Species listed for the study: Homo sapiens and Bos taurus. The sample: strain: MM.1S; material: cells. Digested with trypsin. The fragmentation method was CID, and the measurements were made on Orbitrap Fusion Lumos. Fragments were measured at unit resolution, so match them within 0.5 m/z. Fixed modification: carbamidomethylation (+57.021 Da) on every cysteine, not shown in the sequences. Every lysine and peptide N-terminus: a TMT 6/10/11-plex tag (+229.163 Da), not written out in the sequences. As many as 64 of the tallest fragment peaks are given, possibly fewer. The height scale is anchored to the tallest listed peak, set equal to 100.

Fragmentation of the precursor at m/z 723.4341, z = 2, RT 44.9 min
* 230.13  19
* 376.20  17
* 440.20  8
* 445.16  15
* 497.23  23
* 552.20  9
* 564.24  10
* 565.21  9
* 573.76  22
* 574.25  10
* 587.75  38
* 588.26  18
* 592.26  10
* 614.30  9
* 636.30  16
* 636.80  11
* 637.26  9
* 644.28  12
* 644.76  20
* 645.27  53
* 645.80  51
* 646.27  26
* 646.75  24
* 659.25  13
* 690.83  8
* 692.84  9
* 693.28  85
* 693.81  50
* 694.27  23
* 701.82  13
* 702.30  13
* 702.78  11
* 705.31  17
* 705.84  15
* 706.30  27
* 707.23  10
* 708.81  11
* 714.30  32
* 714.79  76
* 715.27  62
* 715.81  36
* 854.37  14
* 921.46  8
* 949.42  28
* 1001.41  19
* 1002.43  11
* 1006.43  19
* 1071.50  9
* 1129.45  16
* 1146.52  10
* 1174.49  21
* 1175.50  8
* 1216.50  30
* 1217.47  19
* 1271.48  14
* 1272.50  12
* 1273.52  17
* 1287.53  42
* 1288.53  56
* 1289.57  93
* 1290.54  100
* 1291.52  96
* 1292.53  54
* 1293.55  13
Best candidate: SQFKGPAPR
Confidence in the match: very high, 99%
Formula: C60[13C]8H110N16[15N]2O16
Monoisotopic mass: 1444.8556 Da
Precursor error: -1.4 ppm
Explained intensity: 25%
Observed mass: 1444.854 Da
What each peak is:
y4 440.20
y5 497.23
y6 854.37
y7 1001.41
y8 1129.45
b2 445.16
b3 592.26
b4 949.42
b5 1006.43
b7 1174.49
b7++ 587.75
b8 1271.48
b3-H2O 574.25
a3 564.24
precursor-H2O++ 714.79
precursor-NH3++ 715.27
y7 iso1 1002.43
b7 iso1 1175.50
b8 iso1 1272.50